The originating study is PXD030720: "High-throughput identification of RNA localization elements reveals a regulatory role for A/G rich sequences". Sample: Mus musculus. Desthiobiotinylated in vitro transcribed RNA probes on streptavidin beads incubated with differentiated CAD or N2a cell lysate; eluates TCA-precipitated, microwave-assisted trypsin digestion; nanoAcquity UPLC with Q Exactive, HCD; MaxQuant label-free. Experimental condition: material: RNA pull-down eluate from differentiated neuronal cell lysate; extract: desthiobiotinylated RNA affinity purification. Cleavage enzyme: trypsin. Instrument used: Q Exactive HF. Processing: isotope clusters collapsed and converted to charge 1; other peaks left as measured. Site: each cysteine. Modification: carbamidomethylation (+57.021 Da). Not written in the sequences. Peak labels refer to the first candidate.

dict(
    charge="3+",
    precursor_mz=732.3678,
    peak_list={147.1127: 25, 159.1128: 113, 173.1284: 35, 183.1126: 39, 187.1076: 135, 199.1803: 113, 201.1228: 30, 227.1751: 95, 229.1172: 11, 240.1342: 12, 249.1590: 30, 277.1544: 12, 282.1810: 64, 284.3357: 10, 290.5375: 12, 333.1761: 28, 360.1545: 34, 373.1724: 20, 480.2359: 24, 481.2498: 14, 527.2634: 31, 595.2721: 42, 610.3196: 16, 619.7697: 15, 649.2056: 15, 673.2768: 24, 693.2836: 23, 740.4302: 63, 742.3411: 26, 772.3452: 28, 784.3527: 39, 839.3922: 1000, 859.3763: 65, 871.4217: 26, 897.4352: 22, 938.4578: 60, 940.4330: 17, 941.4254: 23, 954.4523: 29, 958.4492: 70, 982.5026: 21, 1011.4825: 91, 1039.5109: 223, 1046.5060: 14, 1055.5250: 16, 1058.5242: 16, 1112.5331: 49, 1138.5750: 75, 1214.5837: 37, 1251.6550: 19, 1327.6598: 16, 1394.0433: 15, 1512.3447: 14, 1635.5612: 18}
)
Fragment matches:
  147.1127 y(1) +K
  333.1761 y(3) +GE
  595.2721 y(5) +DF
  742.3411 y(6) +F
  839.3922 y(7) +P
  938.4578 y(8) +V
  1039.5109 y(9) +T
  1138.5750 y(10) +V
  187.1076 b(2) +SV
  859.3763 b(9)
  958.4492 b(10) +V
  610.3196 y(11)-H2O²⁺
  282.1810 b(3)-H2O
  940.4330 b(10)-H2O
  941.4254 b(10)-NH3
  159.1128 a(2)
  173.1284 VT-CO internal
  183.1126 VT-H2O internal
  201.1228 VT internal
  360.1545 PFD internal
  373.1724 LGSD internal
  693.2836 PFDFGE internal
Match: SVLGSDANDVVVTVPFDFGEK
Confidence: 0.99
Other possibilities: nothing close
Mods: none
Formula: C98H151N23O34
Explained intensity: 69%
Backbone bonds with an ion: 11 of 20
Peptide ends: one end was not made by the enzyme
Residues the ladder does not order: S1-V2, L3-D9, D17-F18, G19-E20